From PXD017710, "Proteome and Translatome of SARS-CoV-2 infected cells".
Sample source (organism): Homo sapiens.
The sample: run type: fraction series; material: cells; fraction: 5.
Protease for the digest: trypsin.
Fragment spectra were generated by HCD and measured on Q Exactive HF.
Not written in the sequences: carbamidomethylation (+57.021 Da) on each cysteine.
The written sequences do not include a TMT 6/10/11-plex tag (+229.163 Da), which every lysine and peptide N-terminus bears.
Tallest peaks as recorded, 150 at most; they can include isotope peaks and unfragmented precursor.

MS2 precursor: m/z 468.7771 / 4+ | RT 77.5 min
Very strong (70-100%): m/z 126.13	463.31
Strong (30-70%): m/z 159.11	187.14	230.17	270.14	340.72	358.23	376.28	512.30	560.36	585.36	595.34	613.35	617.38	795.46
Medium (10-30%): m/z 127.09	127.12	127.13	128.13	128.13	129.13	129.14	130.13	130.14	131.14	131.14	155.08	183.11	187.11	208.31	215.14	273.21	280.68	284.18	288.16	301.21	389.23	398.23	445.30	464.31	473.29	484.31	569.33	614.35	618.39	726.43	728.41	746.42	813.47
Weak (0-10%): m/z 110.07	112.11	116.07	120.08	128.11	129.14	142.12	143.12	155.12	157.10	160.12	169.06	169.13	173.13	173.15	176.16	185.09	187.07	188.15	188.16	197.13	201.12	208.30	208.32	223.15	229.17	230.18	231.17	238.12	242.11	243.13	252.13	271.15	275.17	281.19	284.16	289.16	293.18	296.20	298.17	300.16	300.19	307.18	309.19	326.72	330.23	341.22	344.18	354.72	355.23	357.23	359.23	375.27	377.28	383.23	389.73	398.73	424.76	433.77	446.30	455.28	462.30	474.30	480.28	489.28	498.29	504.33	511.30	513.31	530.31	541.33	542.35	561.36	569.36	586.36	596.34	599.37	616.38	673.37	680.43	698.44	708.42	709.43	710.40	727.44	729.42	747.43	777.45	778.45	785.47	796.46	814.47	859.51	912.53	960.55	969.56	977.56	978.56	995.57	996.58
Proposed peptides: {"AGPGTLSVTIEGPSK": 0.99}
Modified residues: only the fixed ones
Theoretical neutral mass: 1871.0770 Da
Precursor error: +1.2 ppm
Matched intensity: 83%
Protein: Filamin-B (FLNB, O75369)
Organism: Homo sapiens
Observed mass: 1871.079 Da
Order not fixed by the main ion series: none
Fragment matches: 126.13 (reporter); 127.09 (internal GP-CO); 127.12 (reporter); 127.13 (reporter); 128.13 (reporter); 128.13 (reporter); 129.13 (reporter); 129.14 (reporter); 129.14 (reporter); 130.13 (reporter); 130.14 (reporter); 131.14 (reporter); 131.14 (reporter); 155.08 (internal GP); 157.10 (internal PS-CO); 159.11 (internal SV-CO); 160.12 (internal SV-CO isotope); 169.06 (internal EG-H2O); 173.13 (internal LS-CO); 183.11 (internal LS-H2O); 185.09 (internal PS); 187.07 (internal EG); 187.11 (internal SV); 187.14 (internal TL-CO); 188.15 (internal TL-CO isotope); 197.13 (internal TL-H2O); 201.12 (internal LS); 215.14 (internal TL); 223.15 (y(2)-H2O++); 230.17 (intact tag); 231.17 (intact tag isotope); 242.11 (internal GPS); 243.13 (internal IE); 270.14 (internal SVT-H2O); 271.15 (internal SVT-H2O isotope); 273.21 (a(1)); 280.68 (y(3)++); 281.19 (y(3)++ isotope); 288.16 (internal SVT); 289.16 (internal SVT isotope); 300.16 (internal IEG); 300.19 (y(4)-H2O++); 301.21 (b(1)); 309.19 (y(4)++); 330.23 (a(2)); 344.18 (internal TIE); 358.23 (b(2)); 359.23 (b(2) isotope); 376.28 (y(1)); 377.28 (y(1) isotope); 445.30 (y(2)-H2O); 446.30 (y(2)-H2O isotope); 455.28 (b(3)); 463.31 (y(2)); 464.31 (y(2) isotope); 484.31 (a(4)); 512.30 (b(4)); 513.31 (b(4) isotope); 530.31 (y(8)++); 542.35 (y(3)-H2O); 560.36 (y(3)); 561.36 (y(3) isotope); 585.36 (a(5)); 586.36 (a(5) isotope); 595.34 (b(5)-H2O); 596.34 (b(5)-H2O isotope); 599.37 (y(4)-H2O); 613.35 (b(5)); 614.35 (b(5) isotope); 617.38 (y(4)); 618.39 (y(4) isotope); 698.44 (a(6)); 708.42 (b(6)-H2O); 709.43 (b(6)-H2O isotope); 726.43 (b(6)); 727.44 (b(6) isotope); 728.41 (y(5)-H2O); 729.42 (y(5)-H2O isotope); 746.42 (y(5)); 747.43 (y(5) isotope); 777.45 (y(14)-H2O++); 785.47 (a(7)); 795.46 (b(7)-H2O); 796.46 (b(7)-H2O isotope); 813.47 (b(7)); 814.47 (b(7) isotope); 859.51 (y(6)); 912.53 (b(8)); 960.55 (y(7)); 995.57 (b(9)-H2O); 996.58 (b(9)-H2O isotope)